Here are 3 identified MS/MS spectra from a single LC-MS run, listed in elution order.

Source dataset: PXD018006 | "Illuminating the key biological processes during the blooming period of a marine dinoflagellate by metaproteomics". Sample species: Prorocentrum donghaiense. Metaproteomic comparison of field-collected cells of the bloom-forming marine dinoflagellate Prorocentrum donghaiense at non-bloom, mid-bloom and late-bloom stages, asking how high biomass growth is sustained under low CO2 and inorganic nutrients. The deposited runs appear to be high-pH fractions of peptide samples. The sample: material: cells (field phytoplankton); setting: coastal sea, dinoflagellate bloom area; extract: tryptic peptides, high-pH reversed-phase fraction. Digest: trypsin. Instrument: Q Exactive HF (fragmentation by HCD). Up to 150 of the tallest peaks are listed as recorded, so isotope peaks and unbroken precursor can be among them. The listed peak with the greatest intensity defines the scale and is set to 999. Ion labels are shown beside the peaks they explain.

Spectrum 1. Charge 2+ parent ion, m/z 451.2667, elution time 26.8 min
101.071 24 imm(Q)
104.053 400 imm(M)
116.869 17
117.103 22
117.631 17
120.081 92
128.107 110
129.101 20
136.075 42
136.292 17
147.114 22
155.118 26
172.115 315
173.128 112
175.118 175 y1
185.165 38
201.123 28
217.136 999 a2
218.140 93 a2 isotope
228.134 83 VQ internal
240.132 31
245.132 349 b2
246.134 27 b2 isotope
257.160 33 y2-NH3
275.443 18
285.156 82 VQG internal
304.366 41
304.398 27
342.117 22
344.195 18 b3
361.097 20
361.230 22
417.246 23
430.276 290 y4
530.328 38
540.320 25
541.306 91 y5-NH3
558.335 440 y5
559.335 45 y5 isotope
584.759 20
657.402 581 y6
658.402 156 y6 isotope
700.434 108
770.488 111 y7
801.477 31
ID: MLVQGVVR (strong)

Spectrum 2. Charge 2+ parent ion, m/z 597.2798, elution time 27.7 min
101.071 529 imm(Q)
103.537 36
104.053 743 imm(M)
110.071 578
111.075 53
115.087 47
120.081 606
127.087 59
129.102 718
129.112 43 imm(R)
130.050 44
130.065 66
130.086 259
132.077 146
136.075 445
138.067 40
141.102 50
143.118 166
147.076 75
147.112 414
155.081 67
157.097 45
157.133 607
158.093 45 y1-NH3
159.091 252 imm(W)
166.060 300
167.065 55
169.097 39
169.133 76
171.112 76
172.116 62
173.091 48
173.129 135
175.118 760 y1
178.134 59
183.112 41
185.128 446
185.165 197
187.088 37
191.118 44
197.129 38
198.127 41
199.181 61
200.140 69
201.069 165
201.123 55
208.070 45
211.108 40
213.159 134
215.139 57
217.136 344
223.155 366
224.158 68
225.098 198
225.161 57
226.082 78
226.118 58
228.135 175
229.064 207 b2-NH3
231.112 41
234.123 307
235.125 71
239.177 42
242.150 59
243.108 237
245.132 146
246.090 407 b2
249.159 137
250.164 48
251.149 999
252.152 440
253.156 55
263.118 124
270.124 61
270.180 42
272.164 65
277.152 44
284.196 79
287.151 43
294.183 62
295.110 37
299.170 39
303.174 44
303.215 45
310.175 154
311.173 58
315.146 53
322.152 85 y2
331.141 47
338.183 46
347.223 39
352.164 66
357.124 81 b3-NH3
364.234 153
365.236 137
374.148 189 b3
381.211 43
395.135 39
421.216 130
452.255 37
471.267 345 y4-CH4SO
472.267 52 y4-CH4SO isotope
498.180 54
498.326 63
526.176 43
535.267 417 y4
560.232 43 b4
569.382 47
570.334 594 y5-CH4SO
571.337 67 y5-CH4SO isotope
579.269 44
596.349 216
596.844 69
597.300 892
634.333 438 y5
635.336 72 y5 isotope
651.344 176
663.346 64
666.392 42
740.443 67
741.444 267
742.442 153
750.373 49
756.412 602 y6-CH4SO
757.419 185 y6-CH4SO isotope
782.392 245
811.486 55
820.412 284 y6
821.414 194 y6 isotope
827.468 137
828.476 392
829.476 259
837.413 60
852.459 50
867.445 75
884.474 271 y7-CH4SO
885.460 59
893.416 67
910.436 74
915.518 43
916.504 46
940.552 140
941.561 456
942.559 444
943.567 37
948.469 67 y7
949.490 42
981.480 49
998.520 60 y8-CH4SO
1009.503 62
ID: MNQWVNVM(ox)R (very strong)
From protein: proline--tRNA ligase (PCOR1329_LOCUS15564, A0ABN9QWG1) | Position in protein: 346-354

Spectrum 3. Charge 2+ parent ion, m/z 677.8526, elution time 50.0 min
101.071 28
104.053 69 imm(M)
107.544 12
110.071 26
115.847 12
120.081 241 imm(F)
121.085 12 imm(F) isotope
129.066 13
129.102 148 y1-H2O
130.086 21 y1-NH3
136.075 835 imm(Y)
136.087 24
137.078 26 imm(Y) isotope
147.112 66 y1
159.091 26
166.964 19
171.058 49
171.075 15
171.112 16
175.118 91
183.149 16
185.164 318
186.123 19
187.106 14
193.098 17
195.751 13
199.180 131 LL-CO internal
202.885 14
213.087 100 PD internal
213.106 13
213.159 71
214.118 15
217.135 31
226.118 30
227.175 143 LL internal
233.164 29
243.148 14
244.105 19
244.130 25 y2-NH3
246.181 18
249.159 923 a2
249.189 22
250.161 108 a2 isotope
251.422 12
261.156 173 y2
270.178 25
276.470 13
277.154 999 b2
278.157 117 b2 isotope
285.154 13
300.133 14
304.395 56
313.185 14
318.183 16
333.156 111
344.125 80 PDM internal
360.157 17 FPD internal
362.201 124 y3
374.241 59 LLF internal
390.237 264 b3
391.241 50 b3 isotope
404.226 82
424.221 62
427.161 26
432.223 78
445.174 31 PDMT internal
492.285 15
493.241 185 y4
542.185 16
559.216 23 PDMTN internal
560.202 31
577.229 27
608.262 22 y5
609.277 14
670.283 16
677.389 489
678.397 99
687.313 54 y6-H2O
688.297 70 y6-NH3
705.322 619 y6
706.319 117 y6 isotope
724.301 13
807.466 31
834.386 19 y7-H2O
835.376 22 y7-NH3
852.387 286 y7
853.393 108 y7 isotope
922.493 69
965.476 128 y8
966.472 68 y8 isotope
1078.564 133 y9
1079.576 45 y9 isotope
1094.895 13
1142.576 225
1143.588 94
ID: LYLLFPDMTNK (strong)
From protein: CSN8/PSMD8/EIF3K domain-containing protein (PCOR1329_LOCUS82502, A0ABN9Y4P0) | Position in protein: 48-58